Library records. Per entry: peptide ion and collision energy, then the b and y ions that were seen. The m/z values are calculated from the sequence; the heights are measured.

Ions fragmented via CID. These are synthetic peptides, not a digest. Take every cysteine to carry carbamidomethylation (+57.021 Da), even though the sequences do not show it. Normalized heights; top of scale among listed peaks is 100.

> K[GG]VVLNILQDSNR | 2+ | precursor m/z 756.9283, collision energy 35
289.162 4 y2
342.214 24 b2
376.194 31 y3
391.250 2 b6^2
423.227 7 y7^2
441.282 47 b3
447.792 4 b7^2
480.249 5 y8^2
491.221 34 y4
511.821 3 b8^2
536.791 6 y9^2
554.366 41 b4
569.335 6 b9^2
586.325 8 y10^2
612.851 4 b10^2
619.279 48 y5
635.859 17 y11^2
668.409 19 b5
669.872 7 b11^2
732.363 76 y6
781.493 31 b6
845.448 31 y7
894.577 25 b7
959.490 75 y8
1022.636 20 b8
1072.575 93 y9
1137.663 27 b9
1171.643 100 y10
1224.695 5 b10
1270.711 5 y11
1338.738 6 b11

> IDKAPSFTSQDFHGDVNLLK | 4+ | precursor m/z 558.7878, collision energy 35
229.118 6 b2
244.166 2 y4^2
306.671 1 b6^2
357.213 7 b3
380.205 8 b7^2
428.250 4 b4
429.223 3 y11^3
430.729 11 b8^2
448.253 4 y8^2
458.233 10 y12^3
474.245 4 b9^2
491.916 33 y13^3
521.788 48 y9^2
538.275 3 b10^2
540.939 19 y14^3
579.301 11 y10^2
595.788 10 b11^2
602.300 4 y16^3
612.335 7 b6
620.623 4 b17^3
625.979 3 y17^3
643.330 25 y11^2
658.318 2 b18^3
668.678 28 y18^3
669.322 15 b12^2
686.846 87 y12^2
696.013 1 b19^3
701.419 71 y6
707.020 100 y19^3
737.852 80 b13^2
758.441 6 y7
759.404 15 b7
810.904 9 y14^2
854.420 2 y15^2
860.451 3 b8
895.500 3 y8
902.947 6 y16^2
930.432 4 b17^2
938.465 3 y17^2

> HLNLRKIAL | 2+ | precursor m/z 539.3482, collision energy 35
203.139 2 y2
251.150 41 b2
300.713 1 y5^2
316.223 1 y3
317.693 1 b5^2
357.255 3 y6^2
365.193 5 b3
381.740 15 b6^2
414.277 3 y7^2
438.282 59 b7^2
444.318 5 y4
470.819 22 y8^2
473.801 100 b8^2
478.277 7 b4
600.419 4 y5
634.378 3 b5
713.503 9 y6
762.473 6 b6
827.546 66 y7
875.557 4 b7
940.630 13 y8
946.594 4 b8

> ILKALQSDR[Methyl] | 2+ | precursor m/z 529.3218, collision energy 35
189.135 15 y1
227.175 4 b2
260.130 1 y4^2
304.162 2 y2
316.672 2 y5^2
355.270 6 b3
391.194 10 y3
416.238 100 y7^2
426.307 20 b4
435.258 1 b8^2
472.780 23 y8^2
519.252 37 y4
539.392 8 b5
632.336 35 y5
667.450 5 b6
703.373 56 y6
754.482 1 b7
831.468 23 y7
869.509 13 b8

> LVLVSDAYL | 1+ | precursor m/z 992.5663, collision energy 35
326.244 1 b3
425.312 2 b4
512.344 2 b5
568.261 4 y5
627.371 4 b6
667.330 5 y6
698.408 29 b7
780.414 8 y7
861.472 100 b8

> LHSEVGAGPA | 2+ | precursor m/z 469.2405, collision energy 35
187.108 19 y2
244.129 26 y3
251.150 4 b2
283.650 2 b5^2
312.161 3 b6^2
315.166 13 y4
338.182 2 b3
347.680 2 b7^2
372.188 40 y5
376.190 16 b8^2
412.698 14 y9^2
424.717 100 b9^2
566.293 41 b5
600.299 2 y7
623.315 18 b6
687.331 2 y8
694.352 33 b7
751.373 30 b8
824.390 2 y9
848.426 2 b9

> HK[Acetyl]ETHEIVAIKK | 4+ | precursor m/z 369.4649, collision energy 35
130.102 3 y3^3
147.113 4 y1
194.650 3 y3^2
230.168 8 y4^2
275.208 10 y2
279.702 2 y5^2
308.172 4 b2
313.199 5 y8^3
336.244 2 y6^2
338.164 5 b5^2
346.882 34 y9^3
363.189 9 b9^3
388.292 16 y3
400.766 4 y7^2
402.685 41 b6^2
437.214 18 b3
443.582 2 b11^3
446.598 7 y11^3
459.329 100 y4
469.295 4 y8^2
508.762 24 b8^2
519.819 2 y9^2
538.262 2 b4
544.280 14 b9^2
558.397 3 y5

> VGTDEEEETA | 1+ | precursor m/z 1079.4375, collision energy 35
373.172 3 b4
502.214 6 b5
578.230 4 y5
631.257 13 b6
707.273 3 y6
760.300 36 b7
889.342 100 b8
923.348 1 y8
980.369 3 y9
990.390 81 b9

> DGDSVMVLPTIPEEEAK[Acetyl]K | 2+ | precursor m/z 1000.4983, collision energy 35
605.224 2 b6
704.292 12 b7
817.376 28 b8
872.436 28 y7
914.429 1 b9
942.985 1 y17^2
985.520 3 y8
1086.568 2 y9
1128.561 10 b11
1183.620 100 y10
1296.705 35 y11
1395.773 7 y12
1526.813 7 y13
1853.884 1 b17

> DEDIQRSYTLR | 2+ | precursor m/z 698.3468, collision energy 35
245.077 1 b2
360.104 6 b3
389.251 2 y3
398.227 1 y6^2
462.257 1 y7^2
518.799 68 y8^2
552.314 2 y4
576.312 31 y9^2
639.346 9 y5
640.833 100 y10^2
757.348 3 b6
844.380 2 b7
1007.443 2 b8
1108.491 3 b9
1221.575 7 b10

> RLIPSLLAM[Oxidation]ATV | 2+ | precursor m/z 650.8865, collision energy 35
219.134 4 y2
270.192 2 b2
290.171 2 y3
383.277 27 b3
437.206 3 y4
506.305 6 b9^2
508.244 11 y5
541.823 27 b10^2
567.361 3 b5
592.347 100 b11^2
621.328 6 y6
680.445 6 b6
734.412 1 y7
793.529 20 b7
864.567 8 b8
918.496 35 y9
1011.602 8 b9
1031.581 1 y10
1082.639 11 b10

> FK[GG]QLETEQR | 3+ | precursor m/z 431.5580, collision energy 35
175.119 6 y1
216.614 2 y3^2
259.640 2 b3^2
267.138 30 y4^2
303.178 39 y2
316.182 13 b4^2
331.659 3 y5^2
380.703 100 b5^2
388.201 24 y6^2
390.214 15 b2
452.230 4 y7^2
495.748 8 b7^2
518.272 19 b3
533.268 84 y4
559.777 4 b8^2
631.356 16 b4
662.310 6 y5
760.399 11 b5